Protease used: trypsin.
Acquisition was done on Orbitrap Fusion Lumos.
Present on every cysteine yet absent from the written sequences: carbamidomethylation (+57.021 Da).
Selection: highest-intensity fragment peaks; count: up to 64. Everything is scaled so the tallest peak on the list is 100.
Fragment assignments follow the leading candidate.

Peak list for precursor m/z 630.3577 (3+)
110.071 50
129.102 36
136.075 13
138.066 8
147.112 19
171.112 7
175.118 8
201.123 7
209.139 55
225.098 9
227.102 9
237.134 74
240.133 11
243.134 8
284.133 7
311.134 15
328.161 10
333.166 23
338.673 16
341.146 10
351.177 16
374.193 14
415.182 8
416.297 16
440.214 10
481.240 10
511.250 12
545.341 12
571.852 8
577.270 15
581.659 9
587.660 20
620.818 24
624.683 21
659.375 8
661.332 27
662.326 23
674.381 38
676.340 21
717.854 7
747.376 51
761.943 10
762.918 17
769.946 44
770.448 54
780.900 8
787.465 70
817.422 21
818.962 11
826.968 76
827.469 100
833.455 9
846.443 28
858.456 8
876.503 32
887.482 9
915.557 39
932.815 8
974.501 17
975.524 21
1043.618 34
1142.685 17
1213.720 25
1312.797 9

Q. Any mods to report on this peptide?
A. The answer is no.

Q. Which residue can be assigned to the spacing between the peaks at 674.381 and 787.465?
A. The interval measures 113.084 and matches leucine or isoleucine (L/I), residue mass 113.084.

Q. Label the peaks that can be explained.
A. 110.071 immonium H, 129.102 y1-H2O, 147.112 y1, 171.112 VA internal, 209.139 a2, 227.102 PE internal, 237.134 b2, 243.134 LE internal, 333.166 b3-H2O, 338.673 b6++, 341.146 NPE internal, 351.177 b3, 374.193 b7++, 416.297 y3, 440.214 VNPE internal, 545.341 y4, 571.852 y9++, 577.270 b5, 624.683 p-NH3+++, 674.381 y5, 676.340 b6, 747.376 b7, 769.946 y13++, 770.448 y13++ iso1, 787.465 y6, 826.968 y14++, 827.469 y14++ iso1, 846.443 b8, 876.503 y15++, 915.557 y7, 974.501 b9, 1043.618 y8, 1142.685 y9, 1213.720 y10, 1312.797 y11

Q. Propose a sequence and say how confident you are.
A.
1. HVNPEVAVQKLEELRK, 0.99

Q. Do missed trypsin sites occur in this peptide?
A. 2, on the C-terminal side of K10 and R15.

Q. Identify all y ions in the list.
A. y1, y3, y4, y5, y6, y7, y8, y9, y10, y11, y13, y14 and y15.

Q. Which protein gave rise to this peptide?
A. Tetratricopeptide repeat protein (CUC04_04770, A0A2G9IG65), residues 149 to 164 (shared; other genes: 9).